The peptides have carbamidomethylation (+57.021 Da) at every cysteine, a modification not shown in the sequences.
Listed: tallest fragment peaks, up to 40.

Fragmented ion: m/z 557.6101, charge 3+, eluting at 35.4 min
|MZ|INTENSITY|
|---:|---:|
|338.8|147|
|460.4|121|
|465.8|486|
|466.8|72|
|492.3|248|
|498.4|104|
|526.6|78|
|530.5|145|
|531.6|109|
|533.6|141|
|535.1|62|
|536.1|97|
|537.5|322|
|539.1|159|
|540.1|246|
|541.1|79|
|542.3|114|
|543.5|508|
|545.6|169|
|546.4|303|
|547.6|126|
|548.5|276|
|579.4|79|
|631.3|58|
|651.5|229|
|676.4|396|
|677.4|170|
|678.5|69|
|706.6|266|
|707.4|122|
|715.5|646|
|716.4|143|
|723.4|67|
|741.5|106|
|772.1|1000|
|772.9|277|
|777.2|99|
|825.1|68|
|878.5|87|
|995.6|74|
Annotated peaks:
492.3	y4
579.4	y5 +S
676.4	y6 +P
338.8	y6++
530.5	y9++ +E(na)TM
651.5	y11++ +LE
715.5	y12++ +Q
772.1	y13++ +L
995.6	b8
498.4	b8++
546.4	b9++ +P
677.4	y6 isotope
Possible identities:
1) KLQLEETMPSPYGR plus a sodium ion in place of a proton (+21.982 Da), site not determined (0.90)
Neutral mass: 1669.808 Da

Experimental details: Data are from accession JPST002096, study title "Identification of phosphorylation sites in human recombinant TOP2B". The sample was sourced from Homo sapiens. The study asks how ERK1 and ERK2 regulate TOP2B during immediate early gene transcription. Recombinant deubiquitinated human TOP2B purified from HEK293 cells was phosphorylated in vitro by ERK1 or ERK2 forms, or given kinase storage buffer only, and the TOP2B gel band was analysed to map phosphorylation sites. Conditions of this sample: strain: HEK293 (protein source); material: recombinant deubiquitinated TOP2B protein, gel band; treatment: ERK2 kinase; method: nano C18 LC-MS/MS, LTQ-Orbitrap Velos Pro, CID top-10. Digested with trypsin. Fragmentation by CID. The fragment scans are low resolution (about ±0.5 m/z).